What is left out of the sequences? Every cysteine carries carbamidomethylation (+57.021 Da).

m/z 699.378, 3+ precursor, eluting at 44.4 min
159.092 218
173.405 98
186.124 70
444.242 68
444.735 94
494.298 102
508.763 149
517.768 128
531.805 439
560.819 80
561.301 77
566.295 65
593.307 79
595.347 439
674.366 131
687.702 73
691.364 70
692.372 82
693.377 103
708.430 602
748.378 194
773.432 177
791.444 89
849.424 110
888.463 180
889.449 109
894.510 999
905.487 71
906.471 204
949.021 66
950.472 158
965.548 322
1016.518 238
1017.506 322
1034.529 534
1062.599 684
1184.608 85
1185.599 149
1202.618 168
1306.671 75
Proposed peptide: QALQ[+0.9840]HLVDQPAWITSFLK
Est. probability: 90%
Competing matches: none close
Mods: deamidation on Q4 | Matched intensity: 85% | Backbone bonds with an ion: 10 of 17 | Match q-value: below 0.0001 | Protein: Periplasmic oligopeptide-binding protein (oppA, A0A0D8FXN5) | Position in protein: 373-390
Fragment assignments:
159.09 → imm. W
444.74 → b8-H2O++
494.30 → y4
508.76 → b9-H2O++
517.77 → b9++
531.81 → y9++
566.30 → b10++
595.35 → y5
674.37 → b6-H2O
692.37 → b6
693.38 → parent-H2O+++
708.43 → y6
773.43 → b7-H2O
791.44 → b7
888.46 → b8-H2O
889.45 → b8-NH3
894.51 → y7
906.47 → b8
949.02 → y16++
965.55 → y8
1016.52 → b9-H2O
1017.51 → b9-NH3
1034.53 → b9
1062.60 → y9
1184.61 → b11-H2O
1185.60 → b11-NH3
1202.62 → b11

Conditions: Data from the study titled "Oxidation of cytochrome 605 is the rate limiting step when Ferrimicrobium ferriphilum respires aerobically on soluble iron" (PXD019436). The sample material stems from Ferrimicrobium acidiphilum DSM 19497. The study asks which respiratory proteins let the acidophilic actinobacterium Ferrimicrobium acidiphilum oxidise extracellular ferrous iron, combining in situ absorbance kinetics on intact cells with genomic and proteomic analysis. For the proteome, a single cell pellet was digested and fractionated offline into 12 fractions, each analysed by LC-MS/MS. Sample conditions: strain: DSM 19497; material: cells. enzyme=trypsin. Fragment spectra were generated by HCD and measured on Orbitrap Fusion.